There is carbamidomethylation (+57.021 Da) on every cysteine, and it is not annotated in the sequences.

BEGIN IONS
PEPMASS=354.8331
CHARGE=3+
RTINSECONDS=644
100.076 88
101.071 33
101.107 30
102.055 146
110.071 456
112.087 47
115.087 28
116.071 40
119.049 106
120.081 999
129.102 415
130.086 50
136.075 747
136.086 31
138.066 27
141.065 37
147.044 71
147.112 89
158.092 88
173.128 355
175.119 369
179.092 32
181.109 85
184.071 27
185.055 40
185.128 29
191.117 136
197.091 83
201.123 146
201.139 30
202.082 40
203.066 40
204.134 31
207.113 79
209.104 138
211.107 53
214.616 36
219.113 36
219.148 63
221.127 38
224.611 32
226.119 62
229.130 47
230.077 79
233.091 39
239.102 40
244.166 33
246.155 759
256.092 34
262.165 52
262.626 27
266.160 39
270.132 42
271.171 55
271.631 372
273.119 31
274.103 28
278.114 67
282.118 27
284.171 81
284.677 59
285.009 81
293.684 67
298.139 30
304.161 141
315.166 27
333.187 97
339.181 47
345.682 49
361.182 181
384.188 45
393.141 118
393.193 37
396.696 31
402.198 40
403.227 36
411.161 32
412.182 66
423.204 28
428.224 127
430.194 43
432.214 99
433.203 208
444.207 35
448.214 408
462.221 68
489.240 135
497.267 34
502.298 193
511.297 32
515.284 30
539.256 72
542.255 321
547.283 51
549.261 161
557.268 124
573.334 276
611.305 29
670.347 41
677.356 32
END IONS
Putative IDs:
1) YNDLEGSHK - 99%
Precursor mass error: -0.3 ppm; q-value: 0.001; Observed mass: 1061.477 Da; Order not fixed by the main ion series: Y1-N2, G6-S7
Matched peaks: 147.112 y1, 284.171 y2, 428.224 y4, 214.616 y4++, 557.268 y5, 670.347 y6, 393.193 y7++, 278.114 b2, 393.141 b3, 129.102 y1-H2O, 130.086 y1-NH3, 266.160 y2-H2O, 539.256 y5-H2O, 270.132 y5-H2O++, 384.188 y7-H2O++, 101.107 immonium K, 102.055 immonium E, 110.071 immonium H, 136.075 immonium Y

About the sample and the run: Species: Marchantia polymorpha. The sample: run type: fraction series; material: thallus with rhizoids; pooled conditions: Tak-1, Tak-2, Mpfer-1, Mpmri-1; extract: strong cation exchange fractionation; fraction: SCX fraction 7. Cleavage enzyme: trypsin. The spectra come from Q Exactive Plus, and fragmentation was by HCD.